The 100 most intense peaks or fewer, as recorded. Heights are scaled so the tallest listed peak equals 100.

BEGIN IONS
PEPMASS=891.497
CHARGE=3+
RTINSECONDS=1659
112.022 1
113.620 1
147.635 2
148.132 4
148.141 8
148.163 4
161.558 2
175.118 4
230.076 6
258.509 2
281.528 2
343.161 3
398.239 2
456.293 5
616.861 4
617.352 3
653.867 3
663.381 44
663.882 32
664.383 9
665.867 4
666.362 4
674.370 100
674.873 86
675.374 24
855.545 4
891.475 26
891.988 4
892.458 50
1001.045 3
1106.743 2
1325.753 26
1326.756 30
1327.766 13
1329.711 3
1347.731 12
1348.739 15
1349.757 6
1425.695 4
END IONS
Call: not identified
Measured neutral mass: 2671.469 Da

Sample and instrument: The biological material was derived from Homo sapiens. Sample conditions: strain: HaCaT; material: keratinocyte cell lysate; medium: DMEM with 10% fetal bovine serum. Digestion enzyme: trypsin. Instrument and fragmentation method: Orbitrap Fusion, HCD.